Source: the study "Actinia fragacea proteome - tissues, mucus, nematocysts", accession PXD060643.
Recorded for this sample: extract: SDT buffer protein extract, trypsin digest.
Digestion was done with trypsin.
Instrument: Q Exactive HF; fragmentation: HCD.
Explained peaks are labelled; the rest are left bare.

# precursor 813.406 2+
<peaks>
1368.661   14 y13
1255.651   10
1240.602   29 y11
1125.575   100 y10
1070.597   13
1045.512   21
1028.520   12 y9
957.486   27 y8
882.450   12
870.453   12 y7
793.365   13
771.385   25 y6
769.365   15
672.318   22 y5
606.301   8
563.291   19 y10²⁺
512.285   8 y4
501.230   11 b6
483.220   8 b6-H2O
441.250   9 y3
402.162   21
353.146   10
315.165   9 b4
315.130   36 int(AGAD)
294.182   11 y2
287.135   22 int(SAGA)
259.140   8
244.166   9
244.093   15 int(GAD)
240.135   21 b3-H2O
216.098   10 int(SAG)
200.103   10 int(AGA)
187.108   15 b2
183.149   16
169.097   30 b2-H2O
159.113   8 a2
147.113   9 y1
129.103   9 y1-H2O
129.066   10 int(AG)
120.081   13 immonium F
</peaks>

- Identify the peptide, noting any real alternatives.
  1) VSAGADPASVVC(cam)AFFK | 0.99

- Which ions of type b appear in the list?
  b2, b4 and b6.

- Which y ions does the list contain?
  y1, y2, y3, y4, y5, y6, y7, y8, y9, y10, y11 and y13.

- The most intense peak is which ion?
  m/z 1125.575 corresponds to y10, i.e. the last 10 residues (PASVVCAFFK), charge 1+.